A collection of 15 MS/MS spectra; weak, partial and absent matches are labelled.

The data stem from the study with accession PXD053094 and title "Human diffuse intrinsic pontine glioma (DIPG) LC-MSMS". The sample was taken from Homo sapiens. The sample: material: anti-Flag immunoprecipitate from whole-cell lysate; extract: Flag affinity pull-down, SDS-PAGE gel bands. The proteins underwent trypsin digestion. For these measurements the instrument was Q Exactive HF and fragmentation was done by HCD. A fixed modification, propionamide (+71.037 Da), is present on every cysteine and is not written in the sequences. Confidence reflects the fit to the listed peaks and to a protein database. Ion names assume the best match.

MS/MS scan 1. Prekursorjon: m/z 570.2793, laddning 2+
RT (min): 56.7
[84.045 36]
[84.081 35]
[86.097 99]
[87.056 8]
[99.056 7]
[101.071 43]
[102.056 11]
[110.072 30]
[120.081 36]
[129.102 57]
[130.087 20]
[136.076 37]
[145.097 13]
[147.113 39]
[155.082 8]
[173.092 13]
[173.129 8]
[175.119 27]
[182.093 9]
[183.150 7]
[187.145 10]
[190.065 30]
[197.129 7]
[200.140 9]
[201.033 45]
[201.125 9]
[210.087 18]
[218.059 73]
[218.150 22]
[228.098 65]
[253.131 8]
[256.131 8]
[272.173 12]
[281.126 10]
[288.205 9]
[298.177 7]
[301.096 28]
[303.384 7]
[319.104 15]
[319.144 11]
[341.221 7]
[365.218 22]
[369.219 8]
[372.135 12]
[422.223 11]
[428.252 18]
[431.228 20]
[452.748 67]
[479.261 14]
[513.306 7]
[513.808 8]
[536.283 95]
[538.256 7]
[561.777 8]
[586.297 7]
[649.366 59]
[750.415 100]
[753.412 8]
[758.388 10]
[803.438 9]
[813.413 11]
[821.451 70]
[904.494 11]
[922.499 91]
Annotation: no ion series assigned
Candidate sequences: unidentified
Neutral mass: 1138.544 Da

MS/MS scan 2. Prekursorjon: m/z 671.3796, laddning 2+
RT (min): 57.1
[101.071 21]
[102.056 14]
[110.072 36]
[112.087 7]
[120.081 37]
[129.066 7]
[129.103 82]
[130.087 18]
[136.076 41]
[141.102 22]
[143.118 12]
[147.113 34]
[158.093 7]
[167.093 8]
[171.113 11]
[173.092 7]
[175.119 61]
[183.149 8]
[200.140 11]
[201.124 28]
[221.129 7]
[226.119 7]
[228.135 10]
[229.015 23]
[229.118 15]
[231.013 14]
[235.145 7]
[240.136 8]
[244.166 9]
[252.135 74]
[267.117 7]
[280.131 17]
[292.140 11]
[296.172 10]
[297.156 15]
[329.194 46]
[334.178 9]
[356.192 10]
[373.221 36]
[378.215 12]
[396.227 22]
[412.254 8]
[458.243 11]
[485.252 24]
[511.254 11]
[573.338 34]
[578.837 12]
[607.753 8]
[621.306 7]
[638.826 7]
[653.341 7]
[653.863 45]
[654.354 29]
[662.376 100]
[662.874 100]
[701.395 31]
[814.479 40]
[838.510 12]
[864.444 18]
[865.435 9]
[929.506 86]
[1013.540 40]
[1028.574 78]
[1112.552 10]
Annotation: no ion series assigned
Candidate sequences: unknown
Neutral mass: 1340.745 Da

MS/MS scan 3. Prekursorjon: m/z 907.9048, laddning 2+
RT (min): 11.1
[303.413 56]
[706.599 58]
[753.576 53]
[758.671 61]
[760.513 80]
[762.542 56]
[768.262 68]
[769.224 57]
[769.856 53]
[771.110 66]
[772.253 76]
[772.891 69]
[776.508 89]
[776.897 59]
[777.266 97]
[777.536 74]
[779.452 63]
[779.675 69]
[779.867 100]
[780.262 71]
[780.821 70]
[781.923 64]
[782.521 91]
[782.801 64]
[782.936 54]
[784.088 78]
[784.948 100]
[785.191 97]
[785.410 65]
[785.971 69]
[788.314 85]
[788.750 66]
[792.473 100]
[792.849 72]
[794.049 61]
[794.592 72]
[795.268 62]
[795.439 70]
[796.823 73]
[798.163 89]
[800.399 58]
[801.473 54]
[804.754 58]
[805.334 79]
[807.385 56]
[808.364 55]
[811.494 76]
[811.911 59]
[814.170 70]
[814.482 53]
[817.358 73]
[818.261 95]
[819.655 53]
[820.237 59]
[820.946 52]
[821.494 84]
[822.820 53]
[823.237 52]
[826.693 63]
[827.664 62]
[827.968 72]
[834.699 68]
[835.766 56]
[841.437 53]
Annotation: no ion series assigned
Candidate sequences: no reliable match
Neutral mass: 1813.795 Da

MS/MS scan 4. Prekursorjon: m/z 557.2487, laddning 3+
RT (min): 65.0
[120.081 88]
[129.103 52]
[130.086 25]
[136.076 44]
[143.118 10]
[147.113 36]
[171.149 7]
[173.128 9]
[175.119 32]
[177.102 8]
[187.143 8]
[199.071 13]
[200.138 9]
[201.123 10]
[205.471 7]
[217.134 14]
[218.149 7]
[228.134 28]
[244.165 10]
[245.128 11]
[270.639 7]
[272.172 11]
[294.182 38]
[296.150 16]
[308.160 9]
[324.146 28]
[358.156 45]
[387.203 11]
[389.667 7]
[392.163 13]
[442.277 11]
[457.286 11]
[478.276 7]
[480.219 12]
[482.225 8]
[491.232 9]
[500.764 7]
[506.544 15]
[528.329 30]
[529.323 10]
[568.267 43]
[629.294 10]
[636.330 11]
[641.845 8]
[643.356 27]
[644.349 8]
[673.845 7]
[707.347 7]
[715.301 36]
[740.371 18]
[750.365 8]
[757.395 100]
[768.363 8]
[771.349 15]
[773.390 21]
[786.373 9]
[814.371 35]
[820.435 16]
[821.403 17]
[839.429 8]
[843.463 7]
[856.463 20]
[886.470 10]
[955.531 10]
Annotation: no ion series assigned
Candidate sequences: unidentified
Neutral mass: 1668.724 Da

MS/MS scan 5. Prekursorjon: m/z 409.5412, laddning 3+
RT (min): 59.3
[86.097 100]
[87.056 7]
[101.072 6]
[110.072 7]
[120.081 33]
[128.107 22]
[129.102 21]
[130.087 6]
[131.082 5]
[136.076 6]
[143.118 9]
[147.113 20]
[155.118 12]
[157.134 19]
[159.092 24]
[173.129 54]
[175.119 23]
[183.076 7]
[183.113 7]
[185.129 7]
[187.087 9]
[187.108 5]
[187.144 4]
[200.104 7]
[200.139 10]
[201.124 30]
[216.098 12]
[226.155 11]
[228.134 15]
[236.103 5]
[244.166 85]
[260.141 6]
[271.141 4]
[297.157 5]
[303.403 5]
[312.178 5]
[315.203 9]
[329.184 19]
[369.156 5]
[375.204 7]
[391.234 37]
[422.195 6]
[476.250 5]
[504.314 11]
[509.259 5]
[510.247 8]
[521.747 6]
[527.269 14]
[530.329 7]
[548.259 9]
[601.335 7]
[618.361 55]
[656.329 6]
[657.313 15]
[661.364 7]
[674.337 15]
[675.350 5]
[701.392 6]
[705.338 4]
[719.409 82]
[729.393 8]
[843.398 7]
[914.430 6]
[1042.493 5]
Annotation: imm L/I 86.097, imm F 120.081, y1-H2O 129.102, y1 147.113, a2 157.134, imm N 87.056, y4 375.204, b2 185.129, imm Y 136.076, y1-NH3 130.087, imm Q 101.072, y10^2+ 521.747, y9 914.430, b4 476.250, y10 1042.493, y6^2+ 297.157, y2-NH3 187.108
Candidate sequences:
1. ALQYGTAFGNGK 0.45
2. something else 0.55
Neutral mass: 1225.602 Da

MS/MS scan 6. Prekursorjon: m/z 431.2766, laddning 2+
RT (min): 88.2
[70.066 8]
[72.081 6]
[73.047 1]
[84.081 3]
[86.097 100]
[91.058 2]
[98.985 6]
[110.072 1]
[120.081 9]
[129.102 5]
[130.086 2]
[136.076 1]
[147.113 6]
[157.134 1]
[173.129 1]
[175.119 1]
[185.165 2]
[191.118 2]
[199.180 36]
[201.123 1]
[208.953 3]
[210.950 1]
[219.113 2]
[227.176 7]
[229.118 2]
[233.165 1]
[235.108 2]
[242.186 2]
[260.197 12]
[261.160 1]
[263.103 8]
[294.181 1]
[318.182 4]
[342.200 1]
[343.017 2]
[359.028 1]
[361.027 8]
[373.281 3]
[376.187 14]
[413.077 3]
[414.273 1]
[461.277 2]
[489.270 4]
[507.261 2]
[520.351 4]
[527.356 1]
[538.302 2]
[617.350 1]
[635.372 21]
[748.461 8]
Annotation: imm L/I 86.097, a2 199.180, y5 635.372, internal LDF 376.187, y2 260.197, imm F 120.081, internal DF 263.103, y6 748.461, b2 227.176, y1 147.113, y1-H2O 129.102, y4 520.351, b4 489.270, imm K-NH3 84.081, y3 373.281, y1-NH3 130.086, a4 461.277, y2-H2O 242.186, internal DF-CO 235.108, internal LD 229.118, b3 342.200, internal FI 261.160, internal FI-CO 233.165, internal LD-CO 201.123
Candidate sequences:
1. LLDFILK 0.90
Modified residues: none
Elemental formula: C43H72N8O10
Neutral mass: 860.539 Da

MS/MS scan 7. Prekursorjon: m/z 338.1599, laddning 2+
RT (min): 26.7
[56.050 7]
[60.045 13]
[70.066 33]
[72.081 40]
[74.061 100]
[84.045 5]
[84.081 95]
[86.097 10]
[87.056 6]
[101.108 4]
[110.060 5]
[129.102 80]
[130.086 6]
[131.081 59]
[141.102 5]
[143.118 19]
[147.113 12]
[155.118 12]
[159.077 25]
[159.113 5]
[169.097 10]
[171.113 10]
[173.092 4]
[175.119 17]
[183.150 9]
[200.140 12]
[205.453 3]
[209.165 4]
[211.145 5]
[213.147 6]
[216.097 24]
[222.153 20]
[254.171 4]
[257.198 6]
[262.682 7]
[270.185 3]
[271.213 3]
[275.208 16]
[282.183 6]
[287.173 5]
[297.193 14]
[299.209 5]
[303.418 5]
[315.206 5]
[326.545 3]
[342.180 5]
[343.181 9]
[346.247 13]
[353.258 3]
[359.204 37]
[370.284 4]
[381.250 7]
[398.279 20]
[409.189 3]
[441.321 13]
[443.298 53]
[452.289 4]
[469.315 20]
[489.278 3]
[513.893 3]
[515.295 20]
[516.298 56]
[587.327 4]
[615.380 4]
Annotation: no ion series assigned
Candidate sequences: no peptide assigned
Neutral mass: 674.305 Da

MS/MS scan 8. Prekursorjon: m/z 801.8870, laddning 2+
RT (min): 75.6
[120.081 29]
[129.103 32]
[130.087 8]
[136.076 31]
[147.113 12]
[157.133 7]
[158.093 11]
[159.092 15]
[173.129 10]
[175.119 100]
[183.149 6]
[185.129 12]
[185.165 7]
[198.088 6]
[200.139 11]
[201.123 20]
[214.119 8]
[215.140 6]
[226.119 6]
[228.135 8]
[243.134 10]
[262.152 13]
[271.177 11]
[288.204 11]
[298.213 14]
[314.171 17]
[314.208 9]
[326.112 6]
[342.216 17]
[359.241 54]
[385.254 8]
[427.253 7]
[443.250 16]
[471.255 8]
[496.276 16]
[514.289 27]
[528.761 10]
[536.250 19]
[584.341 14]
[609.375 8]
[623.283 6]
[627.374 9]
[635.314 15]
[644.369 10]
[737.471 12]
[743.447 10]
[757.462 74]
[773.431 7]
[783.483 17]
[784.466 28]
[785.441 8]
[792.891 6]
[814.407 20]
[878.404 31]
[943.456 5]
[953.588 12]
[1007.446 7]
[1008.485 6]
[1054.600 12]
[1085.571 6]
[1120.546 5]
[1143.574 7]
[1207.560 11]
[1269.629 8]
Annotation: y1 175.119, y10 1054.600, y1-NH3 158.093, y2-NH3 271.177, y2 288.204, y3 385.254, prec-H2O^2+ 792.891
Candidate sequences:
1. SSMDGAGAEEVLAPLR 0.35
2. something else 0.65
Neutral mass: 1601.759 Da

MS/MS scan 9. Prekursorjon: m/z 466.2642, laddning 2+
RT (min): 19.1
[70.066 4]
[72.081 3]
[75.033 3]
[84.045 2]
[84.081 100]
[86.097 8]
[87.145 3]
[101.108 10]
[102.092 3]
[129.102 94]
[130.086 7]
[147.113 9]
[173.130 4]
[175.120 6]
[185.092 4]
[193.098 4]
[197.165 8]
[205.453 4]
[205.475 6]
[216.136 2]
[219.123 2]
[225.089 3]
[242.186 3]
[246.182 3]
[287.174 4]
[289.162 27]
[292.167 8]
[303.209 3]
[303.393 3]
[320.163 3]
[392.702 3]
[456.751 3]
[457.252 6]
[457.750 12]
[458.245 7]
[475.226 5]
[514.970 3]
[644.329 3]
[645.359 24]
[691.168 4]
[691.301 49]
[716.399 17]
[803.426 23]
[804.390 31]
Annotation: imm K-NH3 84.081, y1-H2O 129.102, y7 645.359, y9 803.426, y8 716.399, prec-NH3^2+ 457.750, a1 101.108, y1 147.113, y1-NH3 130.086, prec-H2O^2+ 457.252, imm P 70.066, b3 287.174, imm V 72.081, y2 246.182, b2 216.136
Candidate sequences:
1. KSAPSTGGVK 0.85
2. something else 0.15
Modified residues: none
Elemental formula: C39H70N12O14
Taxon: Homo sapiens
Neutral mass: 930.514 Da

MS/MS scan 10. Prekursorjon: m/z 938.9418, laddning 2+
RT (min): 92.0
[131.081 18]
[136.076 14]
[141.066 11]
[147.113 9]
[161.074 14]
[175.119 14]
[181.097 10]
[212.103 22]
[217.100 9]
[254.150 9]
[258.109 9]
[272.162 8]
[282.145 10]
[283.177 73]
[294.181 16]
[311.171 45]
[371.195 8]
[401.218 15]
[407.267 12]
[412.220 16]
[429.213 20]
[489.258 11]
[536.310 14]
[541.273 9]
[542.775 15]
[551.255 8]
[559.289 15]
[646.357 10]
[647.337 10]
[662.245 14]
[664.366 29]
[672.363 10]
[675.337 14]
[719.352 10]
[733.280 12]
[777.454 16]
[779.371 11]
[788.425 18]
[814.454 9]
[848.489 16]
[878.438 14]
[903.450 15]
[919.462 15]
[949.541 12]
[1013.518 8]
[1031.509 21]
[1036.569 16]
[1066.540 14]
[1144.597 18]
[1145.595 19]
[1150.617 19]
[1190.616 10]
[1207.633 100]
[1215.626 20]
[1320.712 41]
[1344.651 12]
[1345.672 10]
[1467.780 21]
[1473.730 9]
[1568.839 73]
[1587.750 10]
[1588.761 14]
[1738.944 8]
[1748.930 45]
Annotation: y8 919.462, y9 1066.540, y1 175.119, imm Y 136.076, y6 719.352, y11^2+ 647.337
Candidate sequences:
1. FGYDTNLFTVVQGEMR 0.55
2. something else 0.45
Neutral mass: 1875.869 Da

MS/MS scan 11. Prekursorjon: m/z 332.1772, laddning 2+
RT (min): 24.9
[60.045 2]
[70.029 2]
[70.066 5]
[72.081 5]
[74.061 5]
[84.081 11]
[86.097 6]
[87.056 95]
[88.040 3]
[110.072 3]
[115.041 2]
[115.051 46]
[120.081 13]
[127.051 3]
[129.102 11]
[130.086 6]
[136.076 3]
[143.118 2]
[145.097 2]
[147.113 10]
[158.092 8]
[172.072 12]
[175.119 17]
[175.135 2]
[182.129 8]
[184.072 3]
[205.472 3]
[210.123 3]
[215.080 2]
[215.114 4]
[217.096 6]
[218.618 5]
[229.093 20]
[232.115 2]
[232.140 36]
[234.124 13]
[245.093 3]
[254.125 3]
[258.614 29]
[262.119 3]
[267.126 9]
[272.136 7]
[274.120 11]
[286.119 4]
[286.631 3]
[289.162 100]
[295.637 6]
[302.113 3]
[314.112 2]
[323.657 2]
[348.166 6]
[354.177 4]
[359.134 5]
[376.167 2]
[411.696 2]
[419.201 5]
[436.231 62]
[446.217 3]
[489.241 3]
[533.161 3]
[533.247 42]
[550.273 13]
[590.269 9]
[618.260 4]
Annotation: no ion series assigned
Candidate sequences: not identified
Neutral mass: 662.340 Da

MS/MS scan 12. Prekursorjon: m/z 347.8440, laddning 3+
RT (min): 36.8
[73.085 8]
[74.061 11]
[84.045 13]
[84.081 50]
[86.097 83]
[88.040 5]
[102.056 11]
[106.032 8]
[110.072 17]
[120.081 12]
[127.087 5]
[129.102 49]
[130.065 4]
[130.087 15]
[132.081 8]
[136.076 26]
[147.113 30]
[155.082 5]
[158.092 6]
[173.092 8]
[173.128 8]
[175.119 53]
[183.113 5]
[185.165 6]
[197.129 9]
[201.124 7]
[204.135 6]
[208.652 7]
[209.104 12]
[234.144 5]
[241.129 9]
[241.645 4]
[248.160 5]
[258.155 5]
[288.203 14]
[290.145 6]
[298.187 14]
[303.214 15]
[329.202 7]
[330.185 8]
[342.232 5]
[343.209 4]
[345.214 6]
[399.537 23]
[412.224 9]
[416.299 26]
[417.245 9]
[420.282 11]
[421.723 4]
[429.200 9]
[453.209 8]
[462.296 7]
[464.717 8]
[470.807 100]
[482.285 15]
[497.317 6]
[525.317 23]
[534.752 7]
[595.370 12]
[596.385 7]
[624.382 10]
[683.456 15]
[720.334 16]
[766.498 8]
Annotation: imm L/I 86.097, y1 175.119, imm H 110.072, y5 720.334, y2 288.203, imm E-H2O 84.045, imm E 102.056, y6^2+ 429.200, y3 417.245, y7^2+ 464.717, y1-NH3 158.092
Candidate sequences:
1. LAHCEELR 0.95
Modified residues: only the fixed ones
Elemental formula: C43H72N14O14S
Taxon: Homo sapiens
Neutral mass: 1040.510 Da

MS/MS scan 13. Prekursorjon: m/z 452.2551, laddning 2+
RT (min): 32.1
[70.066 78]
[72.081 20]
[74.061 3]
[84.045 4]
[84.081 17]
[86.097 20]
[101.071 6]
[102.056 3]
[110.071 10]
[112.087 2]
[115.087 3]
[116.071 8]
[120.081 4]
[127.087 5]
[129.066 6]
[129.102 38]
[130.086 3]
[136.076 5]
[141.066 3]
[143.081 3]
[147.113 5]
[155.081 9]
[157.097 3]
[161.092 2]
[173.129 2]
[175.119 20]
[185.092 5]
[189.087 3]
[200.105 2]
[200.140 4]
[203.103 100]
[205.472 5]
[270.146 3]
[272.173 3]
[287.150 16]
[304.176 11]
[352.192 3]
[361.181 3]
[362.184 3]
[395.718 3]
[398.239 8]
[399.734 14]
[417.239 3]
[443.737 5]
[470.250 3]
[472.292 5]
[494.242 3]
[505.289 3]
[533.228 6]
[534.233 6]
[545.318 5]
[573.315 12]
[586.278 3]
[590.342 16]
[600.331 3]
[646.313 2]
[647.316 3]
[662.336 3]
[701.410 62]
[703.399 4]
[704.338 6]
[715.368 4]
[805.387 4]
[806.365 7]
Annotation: y2 203.103, imm P 70.066, b6 701.410, imm K-NH3 84.081, b2-NH3 287.150, b7^2+ 399.734, b5 573.315, b2 304.176, internal PTAK 398.239, a5 545.318, y2-H2O 185.092, imm F 120.081, internal AK 200.140, y6 600.331, internal PTA 270.146, imm T 74.061, imm R-NH3 112.087
Candidate sequences:
1. FRPTAKPS 0.35
2. something else 0.65
Neutral mass: 902.496 Da

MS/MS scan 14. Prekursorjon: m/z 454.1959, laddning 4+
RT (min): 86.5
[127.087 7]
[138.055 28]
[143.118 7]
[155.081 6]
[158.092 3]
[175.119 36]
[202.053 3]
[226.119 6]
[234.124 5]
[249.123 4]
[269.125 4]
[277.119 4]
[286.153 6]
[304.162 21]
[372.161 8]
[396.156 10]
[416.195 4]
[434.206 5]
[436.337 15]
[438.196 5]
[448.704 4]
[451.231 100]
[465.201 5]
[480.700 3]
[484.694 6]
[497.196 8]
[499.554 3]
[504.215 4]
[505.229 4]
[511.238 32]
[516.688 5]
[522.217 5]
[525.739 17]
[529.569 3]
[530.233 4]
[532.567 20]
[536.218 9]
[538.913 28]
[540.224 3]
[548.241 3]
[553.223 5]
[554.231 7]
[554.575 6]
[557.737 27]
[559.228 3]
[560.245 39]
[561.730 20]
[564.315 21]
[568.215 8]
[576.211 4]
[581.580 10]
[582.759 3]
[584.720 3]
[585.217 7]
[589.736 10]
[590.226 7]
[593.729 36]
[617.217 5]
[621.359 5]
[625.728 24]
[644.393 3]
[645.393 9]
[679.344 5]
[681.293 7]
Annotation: no ion series assigned
Candidate sequences: no reliable match
Neutral mass: 1812.754 Da

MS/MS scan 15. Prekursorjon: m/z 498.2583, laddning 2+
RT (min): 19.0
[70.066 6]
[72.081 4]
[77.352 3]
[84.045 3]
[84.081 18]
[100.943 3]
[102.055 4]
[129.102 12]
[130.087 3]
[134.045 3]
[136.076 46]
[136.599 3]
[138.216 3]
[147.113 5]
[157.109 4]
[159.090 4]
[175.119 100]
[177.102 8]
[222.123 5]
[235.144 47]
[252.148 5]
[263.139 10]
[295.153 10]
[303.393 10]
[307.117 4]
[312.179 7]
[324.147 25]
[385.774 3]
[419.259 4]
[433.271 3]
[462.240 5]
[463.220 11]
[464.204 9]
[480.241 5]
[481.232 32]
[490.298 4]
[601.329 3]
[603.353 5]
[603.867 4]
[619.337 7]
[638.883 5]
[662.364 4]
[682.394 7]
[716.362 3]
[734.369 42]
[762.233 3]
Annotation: no ion series assigned
Candidate sequences: unidentified
Neutral mass: 994.502 Da